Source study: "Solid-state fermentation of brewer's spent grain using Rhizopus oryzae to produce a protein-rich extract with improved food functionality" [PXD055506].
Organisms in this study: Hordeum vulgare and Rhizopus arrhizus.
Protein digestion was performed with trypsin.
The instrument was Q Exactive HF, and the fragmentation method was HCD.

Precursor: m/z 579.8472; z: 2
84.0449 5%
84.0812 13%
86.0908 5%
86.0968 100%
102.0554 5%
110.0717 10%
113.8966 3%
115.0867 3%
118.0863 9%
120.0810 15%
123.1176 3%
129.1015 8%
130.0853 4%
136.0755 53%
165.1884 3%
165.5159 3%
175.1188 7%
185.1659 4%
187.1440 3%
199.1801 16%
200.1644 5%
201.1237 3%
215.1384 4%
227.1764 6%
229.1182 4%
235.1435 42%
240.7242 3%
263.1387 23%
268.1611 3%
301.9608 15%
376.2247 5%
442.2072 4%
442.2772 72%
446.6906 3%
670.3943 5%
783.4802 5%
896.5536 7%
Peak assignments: 86.0968 = imm(L/I); 136.0755 = imm(Y); 175.1188 = y1; 199.1801 = internal LI-CO; 201.1237 = internal LD-CO; 227.1764 = internal LI; 229.1182 = internal LD; 235.1435 = a2; 263.1387 = b2; 376.2247 = b3; 442.2772 = y4; 670.3943 = y6; 783.4802 = y7; 896.5536 = y8
Peptide call: YVLILDPGIR (0.95)
Modified residues: none | Formula: C55H91N13O14 | Cleavages seen: 5 of 9 | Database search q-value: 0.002